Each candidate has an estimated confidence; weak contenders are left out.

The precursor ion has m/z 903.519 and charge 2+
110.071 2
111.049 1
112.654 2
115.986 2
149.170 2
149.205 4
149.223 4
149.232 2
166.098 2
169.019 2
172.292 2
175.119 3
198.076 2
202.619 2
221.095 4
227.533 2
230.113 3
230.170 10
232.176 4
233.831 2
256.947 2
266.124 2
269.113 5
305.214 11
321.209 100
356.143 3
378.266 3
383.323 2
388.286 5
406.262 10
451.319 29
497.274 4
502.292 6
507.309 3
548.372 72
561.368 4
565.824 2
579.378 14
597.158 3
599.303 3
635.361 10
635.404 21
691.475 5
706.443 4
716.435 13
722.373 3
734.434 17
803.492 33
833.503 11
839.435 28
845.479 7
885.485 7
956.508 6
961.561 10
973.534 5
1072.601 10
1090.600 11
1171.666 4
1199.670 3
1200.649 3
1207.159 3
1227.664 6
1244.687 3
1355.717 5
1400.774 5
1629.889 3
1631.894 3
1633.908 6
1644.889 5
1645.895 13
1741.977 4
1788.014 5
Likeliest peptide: [TMTpro]-TTQVVQEHQK[TMTpro] (99%)
Calculated mass: 1805.0292 Da; Matched intensity: 33%; Backbone bonds with an ion: 9 of 9; Protein match: N-acetylgalactosamine-6-sulfatase (Galns, Q571E4); Species: Mus musculus; Measured neutral mass: 1805.023 Da; Order not shown by the fragments: none
Fragment assignments: 451.319: y1; 579.378: y2; 716.435: y3; 845.479: y4; 973.534: y5; 1072.601: y6; 1171.666: y7; 1400.774: y9; 406.262: b1; 507.309: b2; 635.361: b3; 734.434: b4; 833.503: b5; 961.561: b6; 1090.600: b7; 1227.664: b8; 1355.717: b9; 561.368: y2-H2O; 956.508: y5-NH3; 378.266: a1; 706.443: a4; 1199.670: a8; 110.071: imm H; 305.214: whole tag

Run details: The sample under study is from Mus musculus. Conditions of this sample: strain: C57BL/6J; genotype: wild type; mixed in run: ages 6, 15, 24 and 30 months. Digest: trypsin. Analysis was carried out on Orbitrap Fusion Lumos.